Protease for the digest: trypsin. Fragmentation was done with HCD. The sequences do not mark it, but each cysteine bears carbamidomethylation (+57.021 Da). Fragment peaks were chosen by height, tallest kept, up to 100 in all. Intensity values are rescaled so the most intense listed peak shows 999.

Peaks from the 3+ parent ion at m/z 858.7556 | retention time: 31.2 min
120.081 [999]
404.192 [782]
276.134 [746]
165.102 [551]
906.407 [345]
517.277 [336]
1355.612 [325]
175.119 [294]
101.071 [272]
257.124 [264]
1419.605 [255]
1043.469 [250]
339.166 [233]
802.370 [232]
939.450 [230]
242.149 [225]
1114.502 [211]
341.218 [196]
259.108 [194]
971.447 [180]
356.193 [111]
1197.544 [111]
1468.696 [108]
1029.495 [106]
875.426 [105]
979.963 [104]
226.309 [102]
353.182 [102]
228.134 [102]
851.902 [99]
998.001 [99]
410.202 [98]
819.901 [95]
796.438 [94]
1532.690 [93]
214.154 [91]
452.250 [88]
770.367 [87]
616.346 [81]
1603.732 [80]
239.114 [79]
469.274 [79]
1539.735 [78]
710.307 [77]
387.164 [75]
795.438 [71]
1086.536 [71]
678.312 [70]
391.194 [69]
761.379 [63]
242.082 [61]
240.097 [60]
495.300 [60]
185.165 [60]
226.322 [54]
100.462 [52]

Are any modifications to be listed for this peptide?
Yes. What should be reported: oxidation on M13.

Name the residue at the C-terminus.
Arginine, i.e. R.

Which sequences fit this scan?
FQQLVQQVALGTM(+15.99)AHCQNLTDR
Certainty: high

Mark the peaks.
  175.119 y1
  391.194 y3
  906.407 y7
  1043.469 y8
  1114.502 y9
  1419.605 y12
  710.307 y12++
  1532.690 y13
  1603.732 y14
  802.370 y14++
  851.902 y15++
  979.963 y17++
  1029.495 y18++
  276.134 b2
  404.192 b3
  517.277 b4
  616.346 b5
  1197.544 y10-CH4SO
  1355.612 y12-CH4SO
  678.312 y12-CH4SO++
  1468.696 y13-CH4SO
  1539.735 y14-CH4SO
  770.367 y14-CH4SO++
  819.901 y15-CH4SO++
  971.447 y17-NH3++
  259.108 b2-NH3
  387.164 b3-NH3
  214.154 QL-CO internal
  228.134 VQ internal
  242.149 QL internal
  257.124 QQ internal
  341.218 QLV internal
  356.193 VQQ internal
  469.274 QQLV internal
  101.071 imm(Q)
  120.081 imm(F)

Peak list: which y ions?
y1, y3, y7, y8, y9, y12, y13, y14, y15, y17 and y18.

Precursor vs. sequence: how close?
Against the calculated m/z of 858.7566, the error is -1.1 ppm.